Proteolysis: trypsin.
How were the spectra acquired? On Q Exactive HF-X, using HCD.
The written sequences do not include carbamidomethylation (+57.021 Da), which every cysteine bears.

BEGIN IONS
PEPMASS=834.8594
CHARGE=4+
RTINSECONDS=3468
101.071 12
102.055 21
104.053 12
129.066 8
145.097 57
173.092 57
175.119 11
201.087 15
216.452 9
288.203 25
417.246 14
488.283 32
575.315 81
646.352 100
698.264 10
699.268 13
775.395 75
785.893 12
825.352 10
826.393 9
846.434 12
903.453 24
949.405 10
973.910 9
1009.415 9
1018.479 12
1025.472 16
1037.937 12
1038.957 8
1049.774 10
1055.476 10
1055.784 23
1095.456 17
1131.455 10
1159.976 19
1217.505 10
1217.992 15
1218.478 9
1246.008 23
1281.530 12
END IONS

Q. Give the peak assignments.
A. [(175.119, "y1+"), (288.203, "y2+"), (417.246, "y3+"), (488.283, "y4+"), (575.315, "y5+"), (646.352, "y6+"), (775.395, "y7+"), (846.434, "y8+"), (903.453, "y9+"), (1018.479, "y10+"), (173.092, "b2+"), (1025.472, "b10+"), (973.910, "b18++"), (1037.937, "b19++"), (1095.456, "b20++"), (1159.976, "b21++"), (1246.008, "b23++"), (1281.530, "b24++"), (145.097, "a2+"), (129.066, "int GA"), (201.087, "int AE"), (101.071, "immonium Q"), (102.055, "immonium E"), (104.053, "immonium M")]

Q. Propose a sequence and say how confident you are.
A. TAMSTPHVAEPAENEHDEQDEN(+0.98)GAEASAELR
Est. probability: 0.99